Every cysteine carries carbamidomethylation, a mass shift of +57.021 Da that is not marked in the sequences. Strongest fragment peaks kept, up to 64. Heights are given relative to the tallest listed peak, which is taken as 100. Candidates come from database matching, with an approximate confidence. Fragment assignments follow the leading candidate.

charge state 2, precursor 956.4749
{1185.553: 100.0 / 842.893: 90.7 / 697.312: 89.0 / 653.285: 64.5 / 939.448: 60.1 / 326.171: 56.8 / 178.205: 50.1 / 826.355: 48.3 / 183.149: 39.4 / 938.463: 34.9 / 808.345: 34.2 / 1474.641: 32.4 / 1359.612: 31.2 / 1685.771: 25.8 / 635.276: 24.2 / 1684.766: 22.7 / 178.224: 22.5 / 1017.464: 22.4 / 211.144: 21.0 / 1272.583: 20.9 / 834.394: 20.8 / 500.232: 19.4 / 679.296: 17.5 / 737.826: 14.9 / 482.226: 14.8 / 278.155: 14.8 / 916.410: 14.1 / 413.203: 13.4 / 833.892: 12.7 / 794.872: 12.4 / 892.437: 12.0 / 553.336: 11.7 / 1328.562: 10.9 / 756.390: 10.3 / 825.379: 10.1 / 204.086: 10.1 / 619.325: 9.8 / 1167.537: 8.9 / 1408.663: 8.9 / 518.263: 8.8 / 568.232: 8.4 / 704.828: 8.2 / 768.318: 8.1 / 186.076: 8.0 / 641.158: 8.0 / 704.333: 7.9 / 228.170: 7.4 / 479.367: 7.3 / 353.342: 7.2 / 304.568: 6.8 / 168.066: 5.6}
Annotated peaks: 1185.553 y10; 842.893 y15²⁺; 326.171 internal PLD; 1474.641 y13; 1359.612 y12; 1685.771 y15 isotope; 1684.766 y15; 1017.464 y8; 211.144 b2-NH3; 1272.583 y11; 834.394 y15-NH3²⁺; 500.232 y8-H2O²⁺; 737.826 y13²⁺; 278.155 y2; 916.410 y7; 413.203 internal PLDS; 833.892 y15-H2O²⁺; 892.437 y16²⁺; 553.336 b5; 756.390 y6; 619.325 y5; 1167.537 y10-H2O; 704.333 b13²⁺; 228.170 b2
Rank 1: KVPLDSSPATCHNNLMK
Confidence in the match: 0.99
Cleavages seen: 12 of 16; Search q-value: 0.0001; Protein match: von Willebrand factor (VWF, A0A1D5R0L5); Protein positions: 1162-1178; Order not fixed by the main ion series: P3-L4, P8-A9, N14-L15, M16-K17

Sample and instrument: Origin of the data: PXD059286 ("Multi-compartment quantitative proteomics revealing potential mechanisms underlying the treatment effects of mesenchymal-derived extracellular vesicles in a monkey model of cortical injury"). The biological source of the sample is Macaca mulatta. Recorded for this sample: material: depleted plasma; health: cortical injury of primary motor cortex; time: 14 days after injury (before second infusion). The enzyme used for digestion was trypsin. Data were collected with HCD fragmentation on Orbitrap Fusion Lumos.